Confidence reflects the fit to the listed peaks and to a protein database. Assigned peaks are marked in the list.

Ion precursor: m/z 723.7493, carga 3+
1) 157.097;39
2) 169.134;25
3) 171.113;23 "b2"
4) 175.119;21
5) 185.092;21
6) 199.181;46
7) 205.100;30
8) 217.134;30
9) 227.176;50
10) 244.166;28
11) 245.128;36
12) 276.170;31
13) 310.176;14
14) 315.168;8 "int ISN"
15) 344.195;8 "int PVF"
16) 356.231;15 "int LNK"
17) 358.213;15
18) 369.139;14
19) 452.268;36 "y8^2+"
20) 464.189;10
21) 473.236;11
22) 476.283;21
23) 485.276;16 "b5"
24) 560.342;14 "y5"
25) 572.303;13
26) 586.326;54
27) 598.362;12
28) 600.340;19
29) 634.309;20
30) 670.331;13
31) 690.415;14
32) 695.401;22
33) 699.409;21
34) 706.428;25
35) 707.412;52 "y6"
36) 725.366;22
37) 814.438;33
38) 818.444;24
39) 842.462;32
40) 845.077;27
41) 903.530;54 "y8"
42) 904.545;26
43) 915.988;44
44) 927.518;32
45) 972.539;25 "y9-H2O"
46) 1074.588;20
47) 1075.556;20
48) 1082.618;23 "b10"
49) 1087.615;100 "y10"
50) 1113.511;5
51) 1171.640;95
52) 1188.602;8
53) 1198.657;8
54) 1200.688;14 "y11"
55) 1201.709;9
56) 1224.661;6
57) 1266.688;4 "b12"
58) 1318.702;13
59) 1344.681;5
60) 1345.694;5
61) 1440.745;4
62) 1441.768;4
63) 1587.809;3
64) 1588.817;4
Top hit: GISNLELNKLPSPVFAQTLK (probable, 90%)
PTMs: none | Elemental formula: C99H165N25O29 | Calculated mass: 2168.2205 Da | Mass error: +2.6 ppm | Share of listed intensity explained: 26% | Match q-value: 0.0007 | Protein: M-phase phosphoprotein 8 (Mphosph8, Q3TYA6) | Location: 368-387 | Protein's organism: Mus musculus | Residues whose order the peaks leave open: G1-I2, S3-L5, E6-K9, P11-S12, P13-V14, A16-K20
Probably co-isolated: KFPFILEVYYK [z=2] - b2 276.170, y2 310.176, y3 473.236, y6 814.438, y7 927.518, y8 1074.588, y9 1171.640, y10 1318.702

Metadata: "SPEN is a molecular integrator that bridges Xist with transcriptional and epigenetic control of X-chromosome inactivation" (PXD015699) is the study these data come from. The biological material was derived from Mus musculus. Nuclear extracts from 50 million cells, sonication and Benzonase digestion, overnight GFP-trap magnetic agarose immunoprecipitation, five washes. Conditions of this sample: material: nuclear extract; extract: GFP-trap immunoprecipitate. The peptides result from digestion with trypsin. Note that the data were acquired on Q Exactive HF-X with HCD fragmentation.